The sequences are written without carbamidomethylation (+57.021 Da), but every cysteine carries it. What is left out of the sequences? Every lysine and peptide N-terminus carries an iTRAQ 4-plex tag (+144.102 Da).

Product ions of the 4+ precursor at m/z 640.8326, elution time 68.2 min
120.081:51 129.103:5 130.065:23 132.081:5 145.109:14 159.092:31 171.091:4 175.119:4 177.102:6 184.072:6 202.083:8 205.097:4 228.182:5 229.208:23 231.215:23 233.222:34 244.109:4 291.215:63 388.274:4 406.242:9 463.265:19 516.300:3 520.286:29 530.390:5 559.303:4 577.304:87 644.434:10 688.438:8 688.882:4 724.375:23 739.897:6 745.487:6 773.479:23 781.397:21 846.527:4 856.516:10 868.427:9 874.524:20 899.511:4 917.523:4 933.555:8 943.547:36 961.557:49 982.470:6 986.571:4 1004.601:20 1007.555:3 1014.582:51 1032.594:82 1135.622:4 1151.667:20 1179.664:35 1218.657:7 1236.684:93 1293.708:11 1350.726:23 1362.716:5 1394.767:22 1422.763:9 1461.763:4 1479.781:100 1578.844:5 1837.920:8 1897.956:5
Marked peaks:
291.22  y1 +K
406.24  y2 +D
463.27  y3 +G
520.29  y4 +G
577.30  y5 +G
724.38  y6 +F
781.40  y7 +G
868.43  y8 +S
982.47  y9 +N
530.39  b2 +LK
644.43  b3 +N
773.48  b4 +E
874.52  b5 +T
961.56  b6 +S
1032.59  b7 +A
1179.66  b8 +F
1236.68  b9 +G
1422.76  b10 +W
1479.78  b11 +G
1578.84  b12 +V
856.52  b5-H2O
943.55  b6-H2O
1014.58  b7-H2O
1461.76  b11-H2O
846.53  a5
933.56  a6
1004.60  a7
1151.67  a8
1394.77  a10
177.10  internal-FG-CO
184.07  internal-NS-H2O
202.08  internal-NS
205.10  internal-FG
244.11  internal-GW
120.08  immonium F
159.09  immonium W
145.11  intact tag
Best match: LKNETSAFGWGVNSGFGGGDK, confident, 99%
Modifications: only the fixed ones; Molecular formula: C106[13C]9H174N29[15N]3O34; Theoretical neutral mass: 2559.3083 Da; Protein: Type IV pilus biogenesis and competence protein PilQ (pilQ, P35819); Position in protein: 506-526; Protein's organism: Neisseria gonorrhoeae

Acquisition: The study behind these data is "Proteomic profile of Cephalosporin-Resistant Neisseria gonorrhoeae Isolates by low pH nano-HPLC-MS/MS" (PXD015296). Derived from Neisseria gonorrhoeae. The protease here was trypsin. Mass spectrometer: Q Exactive.